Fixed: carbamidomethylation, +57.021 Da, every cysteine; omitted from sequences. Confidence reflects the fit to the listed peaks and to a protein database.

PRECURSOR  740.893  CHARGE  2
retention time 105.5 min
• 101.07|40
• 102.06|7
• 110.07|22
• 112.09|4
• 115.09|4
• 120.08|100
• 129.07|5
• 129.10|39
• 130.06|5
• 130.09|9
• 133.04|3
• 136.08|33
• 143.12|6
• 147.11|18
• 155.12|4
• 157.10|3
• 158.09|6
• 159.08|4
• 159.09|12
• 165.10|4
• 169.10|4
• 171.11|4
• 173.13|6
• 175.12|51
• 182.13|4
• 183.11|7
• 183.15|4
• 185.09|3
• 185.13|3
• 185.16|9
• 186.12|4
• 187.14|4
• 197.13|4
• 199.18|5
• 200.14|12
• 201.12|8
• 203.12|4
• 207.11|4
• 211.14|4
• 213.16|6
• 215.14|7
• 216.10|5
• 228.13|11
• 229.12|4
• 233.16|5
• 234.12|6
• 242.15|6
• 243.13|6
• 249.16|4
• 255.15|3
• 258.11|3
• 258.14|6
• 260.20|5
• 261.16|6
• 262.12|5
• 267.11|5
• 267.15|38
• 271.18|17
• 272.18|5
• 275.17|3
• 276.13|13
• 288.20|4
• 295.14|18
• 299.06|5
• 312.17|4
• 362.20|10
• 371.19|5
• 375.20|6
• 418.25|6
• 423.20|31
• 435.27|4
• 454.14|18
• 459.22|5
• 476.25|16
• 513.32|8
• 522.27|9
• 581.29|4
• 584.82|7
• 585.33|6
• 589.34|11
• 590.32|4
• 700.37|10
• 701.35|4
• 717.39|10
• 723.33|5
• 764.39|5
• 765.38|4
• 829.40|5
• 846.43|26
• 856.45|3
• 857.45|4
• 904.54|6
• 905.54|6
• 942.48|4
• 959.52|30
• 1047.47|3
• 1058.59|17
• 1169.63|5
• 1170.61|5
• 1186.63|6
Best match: FFQVIEQLNSQK
Estimated probability: 99%
Alternatives: none in contention
Modified residues: none | Chemical formula: C68H105N17O20 | Bond coverage: 10 of 11 | Protein: Adenylate cyclase type 4 (Adcy4, Q91WF3) | Residues: 538-549 | Protein's organism: Mus musculus | Measured neutral mass: 1479.771 Da | Residues the ladder does not order: none
Peaks accounted for: 120.08 immonium F, 101.07 immonium Q, 129.10 y1-H2O, 267.15 a2, 423.20 b3, 959.52 y8, 846.43 y7, 147.11 y1, 295.14 b2, 1058.59 y9, 476.25 y4, 276.13 internal FQ, 200.14 internal QV-CO, 228.13 internal QV, 589.34 y5, 362.20 y3, 700.37 y6-NH3, 717.39 y6, 130.09 y1-NH3, 185.16 internal VI-CO, 522.27 b4, 102.06 immonium E, 215.14 internal IE-CO, 584.82 y10-H2O++, 258.14 y2-NH3, 243.13 internal IE, 213.16 internal VI, 242.15 internal QL, 1186.63 y10, 764.39 b6, 1169.63 y10-NH3, 459.22 y4-NH3, 216.10 internal SQ, 371.19 internal IEQ, 829.40 y7-NH3, 942.48 y8-NH3, 275.17 y2, 258.11 internal EQ

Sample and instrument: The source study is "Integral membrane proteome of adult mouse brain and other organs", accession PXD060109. The sample under study is from Mus musculus. Conditions of this sample: genotype: wild type; material: lung; extract: integral membrane fraction (carbonate-extracted); time: adult. For digestion, trypsin was used.